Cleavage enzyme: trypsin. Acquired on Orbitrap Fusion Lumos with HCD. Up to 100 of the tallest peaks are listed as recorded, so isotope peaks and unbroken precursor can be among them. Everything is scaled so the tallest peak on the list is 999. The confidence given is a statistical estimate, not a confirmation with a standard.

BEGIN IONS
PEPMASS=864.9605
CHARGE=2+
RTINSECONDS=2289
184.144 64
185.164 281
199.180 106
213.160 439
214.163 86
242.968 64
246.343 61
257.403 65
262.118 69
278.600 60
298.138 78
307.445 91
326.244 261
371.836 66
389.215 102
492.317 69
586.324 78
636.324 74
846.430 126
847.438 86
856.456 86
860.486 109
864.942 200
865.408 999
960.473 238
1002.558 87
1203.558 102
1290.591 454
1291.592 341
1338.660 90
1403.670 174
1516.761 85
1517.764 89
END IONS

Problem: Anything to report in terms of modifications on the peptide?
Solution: No, none to report.

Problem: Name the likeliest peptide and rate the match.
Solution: VILLSNENSQIEVDR
Certainty: confident

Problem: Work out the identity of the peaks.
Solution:
- 185.164: a2+
- 213.160: b2+
- 214.163: b2+ M+1
- 326.244: b3+
- 389.215: y3+
- 846.430: y7+
- 847.438: y7+ M+1
- 960.473: y8+
- 1203.558: y10+
- 1290.591: y11+
- 1291.592: y11+ M+1
- 1403.670: y12+
- 1516.761: y13+
- 1517.764: y13+ M+1

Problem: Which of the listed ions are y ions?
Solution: y3, y7, y8, y10, y11, y12 and y13.

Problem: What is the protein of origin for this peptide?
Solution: E3 ubiquitin ligase complex SCF subunit (CTHT_0027110, G0S6W5, Chaetomium thermophilum), residues 9 to 23.

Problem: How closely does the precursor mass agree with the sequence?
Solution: Error in ppm: +0.6 (calculated m/z 864.9600).